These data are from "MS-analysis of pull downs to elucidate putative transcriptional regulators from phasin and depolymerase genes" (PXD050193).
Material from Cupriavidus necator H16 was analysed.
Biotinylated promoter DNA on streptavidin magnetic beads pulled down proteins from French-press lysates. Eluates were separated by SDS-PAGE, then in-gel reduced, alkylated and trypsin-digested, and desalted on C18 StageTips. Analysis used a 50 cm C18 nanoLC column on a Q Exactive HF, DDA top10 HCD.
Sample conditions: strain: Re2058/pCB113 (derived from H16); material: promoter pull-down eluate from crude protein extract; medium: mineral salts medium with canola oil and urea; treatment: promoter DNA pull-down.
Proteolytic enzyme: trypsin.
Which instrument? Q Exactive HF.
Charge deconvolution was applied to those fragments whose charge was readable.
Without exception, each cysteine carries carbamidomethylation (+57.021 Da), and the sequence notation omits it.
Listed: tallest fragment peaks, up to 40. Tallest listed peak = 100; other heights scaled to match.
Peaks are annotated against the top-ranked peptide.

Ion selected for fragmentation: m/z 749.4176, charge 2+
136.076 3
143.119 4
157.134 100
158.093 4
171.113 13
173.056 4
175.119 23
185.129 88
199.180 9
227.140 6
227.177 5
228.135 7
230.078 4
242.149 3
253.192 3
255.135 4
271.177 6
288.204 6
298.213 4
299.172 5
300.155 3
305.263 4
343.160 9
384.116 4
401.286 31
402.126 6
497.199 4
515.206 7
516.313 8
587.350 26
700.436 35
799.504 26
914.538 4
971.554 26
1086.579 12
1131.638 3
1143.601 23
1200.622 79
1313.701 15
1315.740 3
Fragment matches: {"y1 +R": 175.119, "y2 +L": 288.204, "y3 +I": 401.286, "y4 +D": 516.313, "y5 +A": 587.350, "y6 +I": 700.436, "y7 +V": 799.504, "y8 +D": 914.538, "y9 +G": 971.554, "y10 +D": 1086.579, "y11 +G": 1143.601, "y12 +G": 1200.622, "y13 +L": 1313.701, "b2 +AL": 185.129, "b3 +L": 298.213, "y1-NH3": 158.093, "y2-NH3": 271.177, "a2": 157.134, "int(LG-CO)": 143.119, "int(LG)": 171.113, "int(GD)": 173.056, "int(LL-CO)": 199.180, "int(LL)": 227.177, "int(LGG)": 228.135, "int(GGD)": 230.078, "int(IAD)": 300.155, "int(LGGD)": 343.160}
Sequences that fit:
* ALLGGDGDVIADILR, high
Elemental formula: C65H112N18O22
Monoisotopic mass: 1496.8199 Da
Matched intensity: 91%
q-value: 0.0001
From protein: 4Fe-4S dicluster domain-containing protein (fdhB1, Q0K7K9)
Position in protein: 160-174
Taxon: Cupriavidus necator
Order not fixed by the main ion series: A1-L2